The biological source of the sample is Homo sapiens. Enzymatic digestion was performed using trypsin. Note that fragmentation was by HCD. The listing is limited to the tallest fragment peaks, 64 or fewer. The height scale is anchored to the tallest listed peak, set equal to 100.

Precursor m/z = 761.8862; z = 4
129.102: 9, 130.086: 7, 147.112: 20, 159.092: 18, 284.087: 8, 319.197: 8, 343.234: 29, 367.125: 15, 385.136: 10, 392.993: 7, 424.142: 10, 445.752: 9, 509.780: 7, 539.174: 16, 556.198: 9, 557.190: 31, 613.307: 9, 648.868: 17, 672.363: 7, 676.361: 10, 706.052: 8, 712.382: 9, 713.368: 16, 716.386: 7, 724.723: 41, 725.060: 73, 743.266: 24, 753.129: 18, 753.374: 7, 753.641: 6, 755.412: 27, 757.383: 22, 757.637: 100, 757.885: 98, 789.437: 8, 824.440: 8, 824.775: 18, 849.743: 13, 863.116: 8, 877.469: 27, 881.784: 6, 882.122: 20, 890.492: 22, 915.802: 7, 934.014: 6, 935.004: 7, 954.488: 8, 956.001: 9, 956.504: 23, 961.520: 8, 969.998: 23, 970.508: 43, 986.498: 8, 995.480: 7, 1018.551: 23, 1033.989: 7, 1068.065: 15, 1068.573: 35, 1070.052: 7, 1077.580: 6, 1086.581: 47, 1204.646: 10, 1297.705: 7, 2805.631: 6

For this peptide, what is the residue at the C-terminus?
Lysine, symbol K.

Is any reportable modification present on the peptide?
Nope.

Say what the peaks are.
147.112: y1+ +K
319.197: y3+ +AT
676.361: y6+ +NKD
789.437: y7+ +L
890.492: y8+ +T
445.752: y8++
961.520: y9+ +A
1018.551: y10+ +G
509.780: y10++
716.386: y14++
877.469: y17++ +GHK
934.014: y18++ +L
1086.581: y21++ +GTF
724.723: y21+++
824.440: y23+++ +WI
881.784: y25+++ +GD
129.102: y1-H2O+
130.086: y1-NH3+
1077.580: y21-H2O++
284.087: b3-NH3+
385.136: b4-NH3+
556.198: b6-H2O+
557.190: b6-NH3+
743.266: b7-NH3+
1033.989: b20-NH3++
757.383: precursor-H2O++++
159.092: immonium W
725.060: y21+++ M+1
824.775: y23+++ M+1

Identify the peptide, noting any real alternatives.
#1 QGDTGDWIGTFLGHKGAVWGATLNKDATK | very strong